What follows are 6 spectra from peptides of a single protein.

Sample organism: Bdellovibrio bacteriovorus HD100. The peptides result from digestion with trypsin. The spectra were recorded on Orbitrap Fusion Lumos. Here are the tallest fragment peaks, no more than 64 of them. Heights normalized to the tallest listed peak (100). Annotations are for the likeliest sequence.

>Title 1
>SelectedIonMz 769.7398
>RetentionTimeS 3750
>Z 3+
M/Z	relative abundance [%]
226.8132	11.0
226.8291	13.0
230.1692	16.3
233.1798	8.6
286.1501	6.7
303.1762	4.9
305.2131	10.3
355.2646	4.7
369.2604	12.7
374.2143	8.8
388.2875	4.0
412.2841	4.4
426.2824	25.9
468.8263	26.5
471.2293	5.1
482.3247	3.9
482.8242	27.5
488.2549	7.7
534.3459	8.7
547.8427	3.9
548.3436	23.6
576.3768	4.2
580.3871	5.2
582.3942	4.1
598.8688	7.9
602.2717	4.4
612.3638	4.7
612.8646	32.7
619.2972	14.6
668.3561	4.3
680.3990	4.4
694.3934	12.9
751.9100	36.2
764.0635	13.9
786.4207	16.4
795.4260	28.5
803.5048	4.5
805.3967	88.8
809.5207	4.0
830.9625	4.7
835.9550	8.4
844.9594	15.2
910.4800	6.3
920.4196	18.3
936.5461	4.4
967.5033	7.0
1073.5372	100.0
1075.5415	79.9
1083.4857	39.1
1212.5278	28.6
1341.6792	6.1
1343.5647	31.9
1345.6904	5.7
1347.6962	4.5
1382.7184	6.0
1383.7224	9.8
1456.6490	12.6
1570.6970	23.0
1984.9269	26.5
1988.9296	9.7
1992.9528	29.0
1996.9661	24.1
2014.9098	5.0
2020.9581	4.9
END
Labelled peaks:
y7	805.3967
y9	1083.4857
b7++	751.9100
b5++	612.8646
y11	1343.5647
y10	1212.5278
b8++	795.4260
b3++	482.8242
b2++	426.2824
b4++	548.3436
y13	1570.6970
y8	920.4196
b8-H2O++	786.4207
b9++	844.9594
y5	619.2972
parent-NH3+++	764.0635
b6++	694.3934
b1++	369.2604
y12	1456.6490
tag ion	305.2131
y3	374.2143
b9-H2O++	835.9550
y4	488.2549
b11++	967.5033
y2-NH3	286.1501
b10++	910.4800
y4-NH3	471.2293
y2	303.1762
y5-NH3	602.2717
Proposed peptides:
1) [TMTpro]-K[TMTpro]NLMEYDSVMNAQR - 0.99

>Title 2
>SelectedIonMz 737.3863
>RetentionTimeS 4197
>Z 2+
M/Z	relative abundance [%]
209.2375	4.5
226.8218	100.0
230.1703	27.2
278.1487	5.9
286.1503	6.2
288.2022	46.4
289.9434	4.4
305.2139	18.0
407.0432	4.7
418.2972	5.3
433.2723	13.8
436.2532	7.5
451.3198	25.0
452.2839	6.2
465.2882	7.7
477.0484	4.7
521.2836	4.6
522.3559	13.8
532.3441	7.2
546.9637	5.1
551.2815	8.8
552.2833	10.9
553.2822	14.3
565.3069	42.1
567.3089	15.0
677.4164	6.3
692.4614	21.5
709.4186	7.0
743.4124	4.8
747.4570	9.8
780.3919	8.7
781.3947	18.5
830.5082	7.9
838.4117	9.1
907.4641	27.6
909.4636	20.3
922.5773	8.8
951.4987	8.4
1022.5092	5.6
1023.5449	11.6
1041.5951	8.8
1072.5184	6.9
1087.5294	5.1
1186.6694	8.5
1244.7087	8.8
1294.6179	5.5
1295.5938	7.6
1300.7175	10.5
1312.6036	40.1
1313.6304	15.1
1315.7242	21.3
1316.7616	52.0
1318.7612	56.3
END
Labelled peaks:
y4	565.3069
y7	907.4641
b5	909.4636
tag ion	305.2139
b2	567.3089
b6	1072.5184
b1	452.2839
y2-NH3	286.1503
Proposed peptides:
1) [TMTpro]-FDLNDYVQR - 0.95

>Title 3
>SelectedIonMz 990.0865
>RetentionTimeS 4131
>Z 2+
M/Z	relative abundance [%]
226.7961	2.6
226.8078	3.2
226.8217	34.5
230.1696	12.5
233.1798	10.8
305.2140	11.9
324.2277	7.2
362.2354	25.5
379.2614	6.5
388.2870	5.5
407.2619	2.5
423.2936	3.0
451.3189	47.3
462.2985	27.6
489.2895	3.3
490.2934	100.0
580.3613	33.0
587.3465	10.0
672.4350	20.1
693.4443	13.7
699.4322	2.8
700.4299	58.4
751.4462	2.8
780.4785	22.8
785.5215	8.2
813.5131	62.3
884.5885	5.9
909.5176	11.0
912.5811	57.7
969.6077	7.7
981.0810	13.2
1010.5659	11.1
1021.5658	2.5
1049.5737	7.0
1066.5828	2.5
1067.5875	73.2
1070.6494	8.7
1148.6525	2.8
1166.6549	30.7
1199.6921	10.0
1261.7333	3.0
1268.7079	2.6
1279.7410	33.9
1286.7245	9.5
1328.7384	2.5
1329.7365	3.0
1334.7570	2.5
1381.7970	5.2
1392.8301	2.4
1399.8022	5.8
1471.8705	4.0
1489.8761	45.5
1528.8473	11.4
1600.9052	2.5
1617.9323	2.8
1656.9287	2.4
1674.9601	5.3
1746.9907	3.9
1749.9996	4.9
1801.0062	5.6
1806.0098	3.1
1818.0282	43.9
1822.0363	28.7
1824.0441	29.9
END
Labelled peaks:
b2	490.2934
y7	1067.5875
b5	813.5131
b4	700.4299
b6	912.5811
y1	451.3189
y11	1489.8761
y9	1279.7410
y2	580.3613
y8	1166.6549
a2	462.2985
b1	362.2354
y4	780.4785
a4	672.4350
y3	693.4443
parent-H2O++	981.0810
tag ion	305.2140
b12	1528.8473
y6	1010.5659
y5	909.5176
b9	1199.6921
b3	587.3465
b10	1286.7245
b8	1070.6494
a5	785.5215
b7	969.6077
internal-PIL	324.2277
y7-H2O	1049.5737
a6	884.5885
b11	1399.8022
b11-H2O	1381.7970
y11-H2O	1471.8705
internal-PILV	423.2936
y9-H2O	1261.7333
y8-H2O	1148.6525
y12	1617.9323
b10-H2O	1268.7079
y12-NH3	1600.9052
y10	1392.8301
Proposed peptides:
1) [TMTpro]-GQPILVGTESIEK[TMTpro] - 0.99

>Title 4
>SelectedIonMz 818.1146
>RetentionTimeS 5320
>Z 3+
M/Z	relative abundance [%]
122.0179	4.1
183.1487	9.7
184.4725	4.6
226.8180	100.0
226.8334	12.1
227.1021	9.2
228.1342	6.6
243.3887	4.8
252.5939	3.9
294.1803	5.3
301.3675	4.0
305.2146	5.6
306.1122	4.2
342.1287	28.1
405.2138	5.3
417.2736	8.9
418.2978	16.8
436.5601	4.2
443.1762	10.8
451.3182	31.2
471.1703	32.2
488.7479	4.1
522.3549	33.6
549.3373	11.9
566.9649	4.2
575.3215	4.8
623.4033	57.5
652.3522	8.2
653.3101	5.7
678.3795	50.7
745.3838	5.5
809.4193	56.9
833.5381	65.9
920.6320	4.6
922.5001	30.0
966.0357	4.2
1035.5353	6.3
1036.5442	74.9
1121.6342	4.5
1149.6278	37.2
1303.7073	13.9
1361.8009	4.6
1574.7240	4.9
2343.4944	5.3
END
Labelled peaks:
b6	1036.5442
y5	833.5381
y3	623.4033
b4	809.4193
b3	678.3795
b7	1149.6278
y2	522.3549
internal-PEDE	471.1703
y1	451.3182
b5	922.5001
internal-PED	342.1287
b1	418.2978
y9	1303.7073
b2	549.3373
internal-PE	227.1021
y5++	417.2736
y9++	652.3522
internal-LN	228.1342
tag ion	305.2146
a7	1121.6342
Proposed peptides:
1) [TMTpro]-IMEMLNIPEDEPITAK[TMTpro] - 0.99

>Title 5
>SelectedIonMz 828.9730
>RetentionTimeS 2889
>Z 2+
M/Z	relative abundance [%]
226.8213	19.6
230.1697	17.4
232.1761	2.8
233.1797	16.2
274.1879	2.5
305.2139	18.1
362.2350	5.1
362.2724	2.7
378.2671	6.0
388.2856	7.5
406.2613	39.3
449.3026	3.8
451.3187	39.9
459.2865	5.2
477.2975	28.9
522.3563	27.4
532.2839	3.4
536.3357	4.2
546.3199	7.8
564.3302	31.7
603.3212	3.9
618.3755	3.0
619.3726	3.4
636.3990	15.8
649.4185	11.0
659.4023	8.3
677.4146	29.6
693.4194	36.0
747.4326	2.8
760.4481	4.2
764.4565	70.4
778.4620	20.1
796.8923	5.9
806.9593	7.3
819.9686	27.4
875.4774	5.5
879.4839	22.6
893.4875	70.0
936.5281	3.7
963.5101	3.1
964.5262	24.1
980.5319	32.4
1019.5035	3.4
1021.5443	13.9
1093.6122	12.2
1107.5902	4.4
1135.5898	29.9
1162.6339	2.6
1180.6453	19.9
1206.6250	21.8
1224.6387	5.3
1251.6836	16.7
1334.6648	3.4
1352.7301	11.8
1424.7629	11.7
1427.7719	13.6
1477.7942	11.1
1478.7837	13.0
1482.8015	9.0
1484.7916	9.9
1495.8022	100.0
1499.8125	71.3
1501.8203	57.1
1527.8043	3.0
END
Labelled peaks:
y5	764.4565
b6	893.4875
y1	451.3187
b1	406.2613
y4	693.4194
y7	980.5319
b3	564.3302
b9	1135.5898
b4	677.4146
b2	477.2975
y2	522.3563
parent-H2O++	819.9686
b7	964.5262
y6	879.4839
b10	1206.6250
b5	778.4620
y9	1180.6453
tag ion	305.2139
y10	1251.6836
y3	636.3990
b8	1021.5443
y8	1093.6122
a4	649.4185
b4-H2O	659.4023
b3-H2O	546.3199
a1	378.2671
b6-H2O	875.4774
b2-H2O	459.2865
a9	1107.5902
a3	536.3357
b5-H2O	760.4481
a2	449.3026
a7	936.5281
y3-NH3	619.3726
y7-NH3	963.5101
y5-NH3	747.4326
y9-H2O	1162.6339
Proposed peptides:
1) [TMTpro]-TASLTDAGNAK[TMTpro] - 0.99

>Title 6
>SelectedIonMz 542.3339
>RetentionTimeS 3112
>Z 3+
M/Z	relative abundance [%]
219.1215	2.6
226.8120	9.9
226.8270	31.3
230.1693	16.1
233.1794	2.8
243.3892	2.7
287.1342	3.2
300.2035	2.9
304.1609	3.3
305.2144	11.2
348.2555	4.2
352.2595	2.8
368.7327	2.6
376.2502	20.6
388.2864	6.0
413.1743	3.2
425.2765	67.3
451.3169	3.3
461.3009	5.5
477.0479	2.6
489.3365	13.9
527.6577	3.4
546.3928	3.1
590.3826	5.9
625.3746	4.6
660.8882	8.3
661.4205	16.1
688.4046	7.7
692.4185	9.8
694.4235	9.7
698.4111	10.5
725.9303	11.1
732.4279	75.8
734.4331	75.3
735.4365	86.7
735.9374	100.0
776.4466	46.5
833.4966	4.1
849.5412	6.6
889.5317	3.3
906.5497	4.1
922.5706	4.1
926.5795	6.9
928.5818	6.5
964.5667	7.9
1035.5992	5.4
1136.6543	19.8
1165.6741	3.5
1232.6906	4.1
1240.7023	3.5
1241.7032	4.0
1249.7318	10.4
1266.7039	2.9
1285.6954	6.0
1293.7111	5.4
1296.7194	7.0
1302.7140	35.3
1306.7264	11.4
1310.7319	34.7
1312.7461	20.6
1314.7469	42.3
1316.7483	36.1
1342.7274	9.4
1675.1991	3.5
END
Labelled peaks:
y4++	425.2765
b5	776.4466
b1	376.2502
y7	1136.6543
b4	661.4205
b2	489.3365
tag ion	305.2144
b8++	725.9303
y8	1249.7318
y5	964.5667
y4	849.5412
b3	590.3826
y6	1035.5992
y8++	625.3746
a1	348.2555
y2	304.1609
b6	889.5317
y2-NH3	287.1342
y3++	368.7327
Proposed peptides:
1) [TMTpro]-AITADIK[TMTpro]ER - 0.99

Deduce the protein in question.
Protein translocase subunit SecA (secA, Q6MR29).

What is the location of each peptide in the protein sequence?
FDLNDYVQR (193-201), TASLTDAGNAK (260-270), AITADIKER (419-427), GQPILVGTESIEK (431-443), IMEMLNIPEDEPITAK (593-608), KNLMEYDSVMNAQR (630-643).

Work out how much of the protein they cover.
They cover 8% of the protein, 72 of its 889 residues.